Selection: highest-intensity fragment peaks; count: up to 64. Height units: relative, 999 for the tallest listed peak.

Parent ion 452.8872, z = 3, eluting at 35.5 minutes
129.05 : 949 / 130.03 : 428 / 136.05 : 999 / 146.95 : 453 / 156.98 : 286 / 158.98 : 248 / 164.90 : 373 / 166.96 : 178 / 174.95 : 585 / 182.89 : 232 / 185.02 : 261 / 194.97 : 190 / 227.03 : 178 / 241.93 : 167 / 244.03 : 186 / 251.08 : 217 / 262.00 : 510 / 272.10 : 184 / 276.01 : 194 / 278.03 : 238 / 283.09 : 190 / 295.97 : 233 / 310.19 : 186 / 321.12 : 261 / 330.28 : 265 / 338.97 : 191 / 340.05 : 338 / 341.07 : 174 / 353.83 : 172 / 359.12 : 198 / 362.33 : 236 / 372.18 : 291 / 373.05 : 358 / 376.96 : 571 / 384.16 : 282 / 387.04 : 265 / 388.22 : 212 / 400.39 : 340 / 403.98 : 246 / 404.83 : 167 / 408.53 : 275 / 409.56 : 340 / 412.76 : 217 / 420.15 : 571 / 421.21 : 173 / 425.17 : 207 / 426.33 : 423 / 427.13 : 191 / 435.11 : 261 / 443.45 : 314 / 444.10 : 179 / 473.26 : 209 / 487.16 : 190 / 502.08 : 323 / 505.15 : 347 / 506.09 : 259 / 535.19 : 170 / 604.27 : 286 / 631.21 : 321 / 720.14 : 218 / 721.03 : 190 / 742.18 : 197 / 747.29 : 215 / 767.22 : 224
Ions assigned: 146.95 y1, 262.00 y2, 505.15 y4, 604.27 y5, 767.22 y6, 384.16 y6++, 276.01 b2, 129.05 y1-H2O, 244.03 y2-H2O, 487.16 y4-H2O, 387.04 b3-NH3, 376.96 y3 or b6++, 403.98 b3 or y10+++, 136.05 immonium Y
Assignment: M(+15.99)QQSVYVKDDK (99%)
Modifications: oxidation on M1
Monoisotopic mass: 1355.6391 Da
Mass error: +0.5 ppm
Backbone bonds with an ion: 6 of 10
Species: Homo sapiens
Observed mass: 1355.640 Da

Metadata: Organism: Homo sapiens. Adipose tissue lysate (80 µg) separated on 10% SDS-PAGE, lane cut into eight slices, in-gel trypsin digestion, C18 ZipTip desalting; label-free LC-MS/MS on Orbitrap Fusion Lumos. Experimental condition: run type: fraction series; material: subcutaneous adipose tissue; fraction: gel slice 1. Digest: trypsin. Acquisition instrument: Orbitrap Fusion Lumos. Fragment masses are of low resolution, good to about 0.5 m/z.